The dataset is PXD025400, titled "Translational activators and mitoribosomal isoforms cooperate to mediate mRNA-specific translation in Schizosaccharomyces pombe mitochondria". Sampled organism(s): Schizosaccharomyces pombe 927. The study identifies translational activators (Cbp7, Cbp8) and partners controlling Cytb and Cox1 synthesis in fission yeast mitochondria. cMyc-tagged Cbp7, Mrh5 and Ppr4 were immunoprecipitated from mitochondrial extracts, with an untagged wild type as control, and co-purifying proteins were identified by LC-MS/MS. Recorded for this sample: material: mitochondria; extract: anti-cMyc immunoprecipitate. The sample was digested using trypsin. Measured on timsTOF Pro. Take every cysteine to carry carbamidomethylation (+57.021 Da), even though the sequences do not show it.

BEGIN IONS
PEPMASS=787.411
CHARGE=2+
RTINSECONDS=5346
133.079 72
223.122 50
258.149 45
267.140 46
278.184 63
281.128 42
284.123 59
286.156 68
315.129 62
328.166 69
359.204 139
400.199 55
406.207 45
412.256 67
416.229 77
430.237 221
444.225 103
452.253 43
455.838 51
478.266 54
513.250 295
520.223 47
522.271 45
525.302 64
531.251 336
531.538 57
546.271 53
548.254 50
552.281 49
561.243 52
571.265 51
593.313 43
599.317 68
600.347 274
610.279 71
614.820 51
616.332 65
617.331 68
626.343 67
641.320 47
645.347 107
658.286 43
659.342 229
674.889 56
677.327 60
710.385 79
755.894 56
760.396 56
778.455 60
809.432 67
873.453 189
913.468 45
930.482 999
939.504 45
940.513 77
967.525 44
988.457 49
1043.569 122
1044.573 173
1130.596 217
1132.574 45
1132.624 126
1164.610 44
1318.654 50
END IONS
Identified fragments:
359.204  y3 +SPR
430.237  y4 +A
600.347  y6 +GI
873.453  y8 +SW
930.482  y9 +G
1043.569  y10 +L
1130.596  y11 +S
258.149  b3 +TGV
444.225  b4 +W
531.251  b5 +S
913.468  y9-17
513.250  b5-18
416.229  a4
286.156  internal VW
Peptide call: TGVWSLGSWGIASPR 99%
Modifications: none
Theoretical neutral mass: 1572.8049 Da
Intensity explained: 50%
Bond coverage: 8 of 14